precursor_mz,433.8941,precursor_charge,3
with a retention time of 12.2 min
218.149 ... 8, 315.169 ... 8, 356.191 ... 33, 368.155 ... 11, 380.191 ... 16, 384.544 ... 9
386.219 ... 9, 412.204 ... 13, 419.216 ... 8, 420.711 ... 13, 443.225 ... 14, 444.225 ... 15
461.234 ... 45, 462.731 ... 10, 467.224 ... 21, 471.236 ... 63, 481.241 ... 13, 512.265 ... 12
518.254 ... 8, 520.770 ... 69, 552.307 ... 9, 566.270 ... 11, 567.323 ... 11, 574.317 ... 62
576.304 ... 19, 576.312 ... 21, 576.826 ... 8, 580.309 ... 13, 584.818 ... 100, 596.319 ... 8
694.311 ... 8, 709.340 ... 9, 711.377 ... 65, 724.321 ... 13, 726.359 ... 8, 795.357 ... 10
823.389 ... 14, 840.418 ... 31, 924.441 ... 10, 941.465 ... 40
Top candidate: MKVTEHIENAK (0.99)
Mods: none | Matched intensity: 78% | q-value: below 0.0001 | Neutral mass: 1298.660 Da | Order not fixed by the main ion series: E8-N9, A10-K11
Labelled peaks: 218.149 y2 | 315.169 y3-NH3 | 356.191 y6(2+) | 368.155 int. TEH | 380.191 int. EHI | 412.204 y7-NH3(2+) | 420.711 y7(2+) | 443.225 y4-H2O | 461.234 y4 | 467.224 int. VTEH | 471.236 y8(2+) | 481.241 int. TEHI | 520.770 y9(2+) | 574.317 y5 | 576.304 y10-NH3(2+) | 584.818 y10(2+) | 711.377 y6 | 726.359 b6 | 823.389 y7-NH3 | 840.418 y7 | 924.441 y8-NH3 | 941.465 y8

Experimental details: In terms of species, the sample is from Flavobacterium sp. F52. Enzyme: trypsin. Measured on Orbitrap Fusion.